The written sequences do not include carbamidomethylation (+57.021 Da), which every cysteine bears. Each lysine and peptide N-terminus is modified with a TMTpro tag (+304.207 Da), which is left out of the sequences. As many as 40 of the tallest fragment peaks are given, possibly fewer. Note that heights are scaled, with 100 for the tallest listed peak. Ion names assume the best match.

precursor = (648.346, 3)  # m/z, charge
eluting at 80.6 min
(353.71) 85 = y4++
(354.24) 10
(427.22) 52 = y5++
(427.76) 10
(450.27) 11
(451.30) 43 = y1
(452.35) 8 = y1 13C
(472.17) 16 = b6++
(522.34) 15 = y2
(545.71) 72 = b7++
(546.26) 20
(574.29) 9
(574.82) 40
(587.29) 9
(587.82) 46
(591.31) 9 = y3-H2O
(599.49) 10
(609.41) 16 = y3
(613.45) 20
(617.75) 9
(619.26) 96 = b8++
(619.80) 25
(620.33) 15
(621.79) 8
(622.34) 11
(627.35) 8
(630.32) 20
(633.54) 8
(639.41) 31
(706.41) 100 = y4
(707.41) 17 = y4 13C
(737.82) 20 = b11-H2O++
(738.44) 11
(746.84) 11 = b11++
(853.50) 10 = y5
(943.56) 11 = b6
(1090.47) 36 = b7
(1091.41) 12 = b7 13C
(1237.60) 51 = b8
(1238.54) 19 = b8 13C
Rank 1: TFGMDSFFPSAK
Confidence: 50%
Lower-ranked matches: TFGM(ox)DAFFPSAK (prob. 35%)
The evidence is split between these peptides.

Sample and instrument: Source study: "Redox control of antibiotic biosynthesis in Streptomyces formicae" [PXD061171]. The sample under study is from Streptomyces formicae. Sample conditions: material: whole-cell biomass; medium: SFM agar; time: 5 days growth. Digest: trypsin. The fragmentation method was CID, and the measurements were made on Orbitrap Eclipse. The fragment scans are low resolution (about ±0.5 m/z).